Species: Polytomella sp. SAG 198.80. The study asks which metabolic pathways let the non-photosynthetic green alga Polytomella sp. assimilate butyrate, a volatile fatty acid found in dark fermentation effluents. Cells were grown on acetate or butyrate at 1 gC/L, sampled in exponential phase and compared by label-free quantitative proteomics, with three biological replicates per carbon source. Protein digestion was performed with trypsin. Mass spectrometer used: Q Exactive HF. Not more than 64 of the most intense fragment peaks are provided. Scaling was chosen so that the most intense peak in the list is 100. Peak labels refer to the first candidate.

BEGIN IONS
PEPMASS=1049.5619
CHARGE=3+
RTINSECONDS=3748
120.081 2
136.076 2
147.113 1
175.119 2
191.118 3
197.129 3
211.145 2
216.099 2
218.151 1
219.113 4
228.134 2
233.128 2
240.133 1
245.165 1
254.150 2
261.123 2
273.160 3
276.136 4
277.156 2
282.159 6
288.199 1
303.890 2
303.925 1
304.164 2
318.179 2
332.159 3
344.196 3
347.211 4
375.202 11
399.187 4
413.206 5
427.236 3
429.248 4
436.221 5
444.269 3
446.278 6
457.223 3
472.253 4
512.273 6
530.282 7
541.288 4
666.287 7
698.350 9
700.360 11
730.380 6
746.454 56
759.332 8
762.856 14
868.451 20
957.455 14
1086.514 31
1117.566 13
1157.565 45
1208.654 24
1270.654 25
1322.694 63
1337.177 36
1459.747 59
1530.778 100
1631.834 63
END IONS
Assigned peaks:
- y1, 175.119
- y6, 746.454
- y11, 1322.694
- y12, 1459.747
- y12²⁺, 730.380
- y13, 1530.778
- y14, 1631.834
- y24²⁺, 1337.177
- b2, 219.113
- b3, 318.179
- b4, 375.202
- a2, 191.118
- int(VP), 197.129
- int(GVP), 254.150
- int(FVG), 304.164
- int(PVF), 344.196
- int(PVFQ), 472.253
- F immonium, 120.081
- Y immonium, 136.076
Interpretation: AFVGVPVFQAEGLTVTAHDAQYVPLFLTR 90%
Modified residues: none; Mass error: +1.2 ppm; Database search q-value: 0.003; Order taken from the database: A1-F2, P6-V15, D19-V23, P24-T28
Likely also present: VDTTILGVDPTTASENPYIASMGIYVMSAK (3+, m/z 1048.85): y1 147.113, y4 436.221, y6 698.350, y8 868.451, y11 1157.565